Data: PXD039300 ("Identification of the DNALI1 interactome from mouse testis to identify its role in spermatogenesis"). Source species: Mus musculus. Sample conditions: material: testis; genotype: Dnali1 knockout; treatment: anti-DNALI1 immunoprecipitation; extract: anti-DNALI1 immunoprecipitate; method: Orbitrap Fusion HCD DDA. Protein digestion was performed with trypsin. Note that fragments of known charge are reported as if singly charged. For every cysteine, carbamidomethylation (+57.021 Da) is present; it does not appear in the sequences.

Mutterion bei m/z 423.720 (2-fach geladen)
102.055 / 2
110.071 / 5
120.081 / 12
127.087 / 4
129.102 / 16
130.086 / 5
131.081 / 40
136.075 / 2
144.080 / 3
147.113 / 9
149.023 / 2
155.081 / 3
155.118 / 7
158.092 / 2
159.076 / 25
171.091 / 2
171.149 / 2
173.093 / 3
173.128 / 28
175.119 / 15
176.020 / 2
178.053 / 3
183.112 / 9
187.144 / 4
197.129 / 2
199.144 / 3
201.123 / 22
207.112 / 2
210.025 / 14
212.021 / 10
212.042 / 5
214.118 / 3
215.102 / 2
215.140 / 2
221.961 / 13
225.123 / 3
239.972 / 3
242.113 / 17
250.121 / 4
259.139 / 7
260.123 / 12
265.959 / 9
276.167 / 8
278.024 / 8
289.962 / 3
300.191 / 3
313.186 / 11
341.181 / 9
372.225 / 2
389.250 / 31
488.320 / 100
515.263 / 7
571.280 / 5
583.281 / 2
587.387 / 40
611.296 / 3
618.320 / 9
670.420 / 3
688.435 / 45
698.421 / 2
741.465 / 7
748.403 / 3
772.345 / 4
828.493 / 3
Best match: EVNDLTR, probability 0.90
PTMs: none
Calculated mass: 845.4243 Da
Cleavages seen: 4 of 6
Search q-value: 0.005
Neutral mass: 845.425 Da
Peak labels: [(175.119, "y1+"), (276.167, "y2+"), (389.250, "y3+"), (618.320, "y5+"), (158.092, "y1-NH3+"), (259.139, "y2-NH3+"), (372.225, "y3-NH3+"), (102.055, "a1+"), (201.123, "a2+")]